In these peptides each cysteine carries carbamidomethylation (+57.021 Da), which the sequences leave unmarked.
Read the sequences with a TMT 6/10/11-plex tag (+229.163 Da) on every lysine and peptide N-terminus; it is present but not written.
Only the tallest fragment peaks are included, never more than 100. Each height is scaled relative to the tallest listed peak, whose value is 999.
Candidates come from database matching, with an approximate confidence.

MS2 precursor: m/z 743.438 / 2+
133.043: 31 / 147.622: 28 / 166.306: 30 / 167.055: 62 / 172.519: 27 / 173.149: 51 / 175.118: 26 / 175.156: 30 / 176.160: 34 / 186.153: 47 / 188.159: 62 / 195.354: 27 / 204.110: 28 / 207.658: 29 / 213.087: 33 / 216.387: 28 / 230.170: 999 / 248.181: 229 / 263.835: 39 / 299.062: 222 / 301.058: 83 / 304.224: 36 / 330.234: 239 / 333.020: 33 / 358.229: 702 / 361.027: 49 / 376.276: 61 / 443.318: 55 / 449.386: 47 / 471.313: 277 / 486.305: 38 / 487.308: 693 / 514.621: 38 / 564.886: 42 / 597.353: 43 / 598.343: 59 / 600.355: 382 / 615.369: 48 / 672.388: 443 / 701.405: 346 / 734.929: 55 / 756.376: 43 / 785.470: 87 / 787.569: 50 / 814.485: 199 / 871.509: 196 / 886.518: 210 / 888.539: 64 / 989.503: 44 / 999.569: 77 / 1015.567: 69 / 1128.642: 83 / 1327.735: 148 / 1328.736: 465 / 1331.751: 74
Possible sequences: {"QLETLGQE(-18.01)K": "90%"}
Chemical formula: C60[13C]8H114N14[15N]2O20; Intensity explained: 70%; Bond coverage: 8 of 8; From protein: Keratin, type II cytoskeletal 8 (KRT8, P05787); Residues: 150-158; Organism: Homo sapiens; Precursor neutral mass: 1484.861 Da
Fragment matches: 230.170 whole tag; 358.229 b(1); 487.308 y(2); 672.388 y(4); 600.355 b(3); 701.405 b(4); 471.313 b(2); 330.234 a(1); 886.518 y(6); 814.485 b(5); 871.509 b(6); 785.470 y(5); 1128.642 y(8); 999.569 b(7); 1015.567 y(7); 376.276 y(1); 598.343 y(3)-NH3; 443.318 a(2); 734.929 precursor-NH3 2+; 615.369 y(3); 597.353 y(3)-H2O

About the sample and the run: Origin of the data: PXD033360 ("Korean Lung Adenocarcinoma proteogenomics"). Organism of origin: Homo sapiens. Sample conditions: material: lung tissue; clinical group: never-smoker lung adenocarcinoma without EGFR or ALK alteration; extract: tryptic peptides, high-pH reversed-phase fraction, global proteome; fraction: 3. Proteins were proteolysed with trypsin. Spectra were recorded on Q Exactive using HCD fragmentation.